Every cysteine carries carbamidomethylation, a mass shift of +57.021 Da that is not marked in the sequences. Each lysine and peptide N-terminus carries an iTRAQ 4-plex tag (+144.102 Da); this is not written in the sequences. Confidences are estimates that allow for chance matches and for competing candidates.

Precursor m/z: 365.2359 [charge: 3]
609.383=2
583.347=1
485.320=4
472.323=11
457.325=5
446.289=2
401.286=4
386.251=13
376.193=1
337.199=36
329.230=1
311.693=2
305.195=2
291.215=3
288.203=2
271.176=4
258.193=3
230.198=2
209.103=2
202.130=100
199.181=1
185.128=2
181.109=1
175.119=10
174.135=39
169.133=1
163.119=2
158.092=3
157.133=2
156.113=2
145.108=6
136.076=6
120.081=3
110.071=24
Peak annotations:
ion	m/z
y1 +R	175.119
y2 +L	288.203
y3 +L	401.286
y4 +A	472.323
y5 +H	609.383
y5++	305.195
b1 +L	258.193
b2 +A	329.230
b3 +G	386.251
b4 +V	485.320
b5++ +H	311.693
y1-NH3	158.092
y2-NH3	271.176
a1	230.198
a4	457.325
immonium H	110.071
whole tag	145.108
Proposed peptide: LAGVHALLR 0.99
PTMs: only the fixed ones
Intensity explained: 32%
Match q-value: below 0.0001
Protein: Vacuolar protein sorting-associated protein 51 homolog (Vps51, Q3UVL4)
Residues: 167-175
Protein's organism: Mus musculus
Precursor neutral mass: 1092.686 Da
Order taken from the database: none

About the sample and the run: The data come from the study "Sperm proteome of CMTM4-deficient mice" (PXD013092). The material is from Mus musculus. Recorded for this sample: material: sperm; itraq mix: Cmtm4 knockout and wild type. The proteins were cleaved with trypsin. Measurements were performed with Q Exactive as the instrument.